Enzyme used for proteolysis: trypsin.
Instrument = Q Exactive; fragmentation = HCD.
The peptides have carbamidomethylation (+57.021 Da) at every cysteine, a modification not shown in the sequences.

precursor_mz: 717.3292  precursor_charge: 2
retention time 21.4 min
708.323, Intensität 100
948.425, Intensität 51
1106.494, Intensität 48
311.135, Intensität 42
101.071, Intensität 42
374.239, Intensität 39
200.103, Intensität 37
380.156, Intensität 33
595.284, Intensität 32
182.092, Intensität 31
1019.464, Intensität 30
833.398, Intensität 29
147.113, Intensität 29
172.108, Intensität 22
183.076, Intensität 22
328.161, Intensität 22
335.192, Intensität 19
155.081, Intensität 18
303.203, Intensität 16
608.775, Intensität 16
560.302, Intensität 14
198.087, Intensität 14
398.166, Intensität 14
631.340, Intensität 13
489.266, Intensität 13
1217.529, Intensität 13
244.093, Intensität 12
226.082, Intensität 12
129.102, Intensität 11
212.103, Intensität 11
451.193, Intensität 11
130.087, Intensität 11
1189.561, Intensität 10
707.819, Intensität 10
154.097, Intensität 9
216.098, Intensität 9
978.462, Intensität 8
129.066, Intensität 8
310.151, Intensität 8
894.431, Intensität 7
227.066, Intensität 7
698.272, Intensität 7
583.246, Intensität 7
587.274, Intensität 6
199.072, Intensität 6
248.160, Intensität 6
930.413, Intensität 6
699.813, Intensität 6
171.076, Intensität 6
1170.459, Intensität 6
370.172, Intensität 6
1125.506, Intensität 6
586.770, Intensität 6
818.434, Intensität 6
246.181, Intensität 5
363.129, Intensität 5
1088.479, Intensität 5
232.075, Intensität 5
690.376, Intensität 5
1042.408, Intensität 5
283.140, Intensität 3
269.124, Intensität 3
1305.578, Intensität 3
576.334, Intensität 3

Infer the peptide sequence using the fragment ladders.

Converting the precursor at m/z 717.3292 (2+) to neutral mass gives 1432.644 Da.

y series, read from the C-terminus, starting from water plus a proton (19.018):
y1 147.113: +128.095 = K
y2 246.181: +99.068 = V
y3 303.203: +57.022 = G
y4 374.239: +71.036 = A
y5 489.266: +115.027 = D
y6 560.302: +71.036 = A
y7 631.340: +71.038 = A
y9 833.398: +202.058 = a gap that could be A + M, or D + S
y10 948.425: +115.027 = D
y11 1019.464: +71.039 = A
y12 1106.494: +87.030 = S
Final y -> MH+: 327.16 = a gap that this step does not resolve

We read the b series from the N-terminus, starting from a proton (1.007):
b2 200.103: +199.096 = a gap that could be A + Q
b3 328.161: +128.058 = Q

Putting the steps together: <gap 199.096>QSAD<gap 202.058>AADAGVK. This is not a full sequence.

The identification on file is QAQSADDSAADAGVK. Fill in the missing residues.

199.096 Da is QA, whose residues add up to 199.096.
202.058 Da is DS, whose residues add up to 202.059.
Calculated mass 1432.643 Da; observed 1432.644 Da.

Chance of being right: 99%
Identified fragments: y1 at 147.113, y2 at 246.181, y3 at 303.203, y4 at 374.239, y5 at 489.266, y6 at 560.302, y7 at 631.340, y9 at 833.398, y10 at 948.425, y11 at 1019.464, y12 at 1106.494, b2 at 200.103, b3 at 328.161, y1-H2O at 129.102, y1-NH3 at 130.087, y10-H2O at 930.413, y12-H2O at 1088.479, y13-NH3 at 1217.529, y13-H2O++ at 608.775, b2-H2O at 182.092, b2-NH3 at 183.076, b3-H2O at 310.151, b3-NH3 at 311.135, b4-NH3 at 398.166, b6-H2O at 583.246, b7-H2O at 698.272, b11-H2O at 1042.408, b13-H2O at 1170.459, a1 at 101.071, a2 at 172.108, precursor-H2O++ at 708.323, internal AG at 129.066, internal QS-H2O at 198.087, internal QS at 216.098
Probably co-isolated: QDPNCQNQLSTK (2+, m/z 716.83): b2 at 244.093, y2 at 248.160, y3 at 335.192, y5 at 576.334, y6 at 690.376, y7 at 818.434, y8 at 978.462, y10 at 1189.561